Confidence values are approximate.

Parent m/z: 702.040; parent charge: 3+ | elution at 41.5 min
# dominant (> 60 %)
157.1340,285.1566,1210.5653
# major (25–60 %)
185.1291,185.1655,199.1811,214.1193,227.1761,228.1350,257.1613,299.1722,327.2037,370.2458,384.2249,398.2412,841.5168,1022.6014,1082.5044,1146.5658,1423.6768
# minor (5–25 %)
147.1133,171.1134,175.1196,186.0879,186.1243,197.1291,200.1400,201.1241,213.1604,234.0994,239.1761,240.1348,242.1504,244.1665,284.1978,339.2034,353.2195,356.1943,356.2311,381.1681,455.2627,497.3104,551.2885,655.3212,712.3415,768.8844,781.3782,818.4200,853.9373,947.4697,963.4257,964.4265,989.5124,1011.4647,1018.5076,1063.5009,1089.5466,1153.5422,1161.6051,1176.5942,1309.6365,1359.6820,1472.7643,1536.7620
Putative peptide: LVGGAAVINVGAATETEM[+15.9949]KEK (confidence 75%)
Marked peaks: 1210.5653 (y11), 285.1566 (int VGGA), 228.1350 (int VGA), 1146.5658 (y11-CH4SO), 1423.6768 (y13), 214.1193 (int VGG), 1022.6014 (b12), 384.2249 (int INVG), 1082.5044 (y9), 398.2412 (b5), 327.2037 (b4), 370.2458 (a5), 185.1655 (a2), 299.1722 (int GAAV), 768.8844 (y14++), 853.9373 (y16++), 1011.4647 (y8), 1309.6365 (y12), 147.1133 (y1), 1153.5422 (y10), 1359.6820 (y13-CH4SO), 712.3415 (y13++), 213.1604 (b2), 242.1504 (int AAV), 1536.7620 (y14), 781.3782 (y6), 186.0879 (int GGA), 818.4200 (y15++), 947.4697 (y8-CH4SO), 1018.5076 (y9-CH4SO), 284.1978 (int AVI), 551.2885 (y4), 655.3212 (y12++), 1472.7643 (y14-CH4SO), 1089.5466 (y10-CH4SO)

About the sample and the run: The protease here was trypsin. Setup: Q Exactive HF, HCD.